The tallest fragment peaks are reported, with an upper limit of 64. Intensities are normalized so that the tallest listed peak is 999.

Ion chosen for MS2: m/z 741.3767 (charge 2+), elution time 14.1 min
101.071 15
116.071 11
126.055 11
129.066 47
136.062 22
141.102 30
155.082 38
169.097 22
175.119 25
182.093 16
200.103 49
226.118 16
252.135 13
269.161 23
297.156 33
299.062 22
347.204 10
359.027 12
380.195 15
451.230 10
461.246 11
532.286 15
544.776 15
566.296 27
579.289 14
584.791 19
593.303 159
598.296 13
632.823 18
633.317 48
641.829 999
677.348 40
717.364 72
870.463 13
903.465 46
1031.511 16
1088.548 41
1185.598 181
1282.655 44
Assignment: GAAPPGQK[+58.0055]GQANATR (prob. 0.75)
Observed mass: 1480.739 Da
Peak labels: [(641.829, "y12²⁺"), (1185.598, "y11"), (593.303, "y11²⁺"), (717.364, "y7"), (200.103, "b3"), (633.317, "y12-NH3²⁺"), (129.066, "b2"), (903.465, "y8"), (1282.655, "y12"), (1088.548, "y10"), (677.348, "y13²⁺"), (155.082, "PG internal"), (297.156, "b4"), (141.102, "AP-CO internal"), (566.296, "PPGQK[+58.0055] internal"), (175.119, "y1"), (269.161, "a4"), (169.097, "AP internal"), (584.791, "y11-NH3²⁺"), (632.823, "y12-H2O²⁺"), (182.093, "b3-H2O"), (380.195, "PPGQ internal"), (101.071, "a2"), (532.286, "y5"), (544.776, "y10²⁺"), (579.289, "b7"), (252.135, "PPG internal"), (461.246, "y4"), (451.230, "b6"), (347.204, "y3")]

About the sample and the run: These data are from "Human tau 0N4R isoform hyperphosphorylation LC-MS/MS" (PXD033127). Source species: Homo sapiens. Recombinant human tau 0N4R was phosphorylated in vitro by PKA followed by either GSK-3beta or SAPK4 to produce hyperphosphorylated tau. Phosphorylation sites were mapped by LC-MS/MS in three independent experiments for each kinase combination. The sample: material: recombinant tau 0N4R protein; genotype: wild type tau; treatment: PKA then SAPK4 phosphorylation. The proteins were cleaved with trypsin. Note that the instrument was Q Exactive.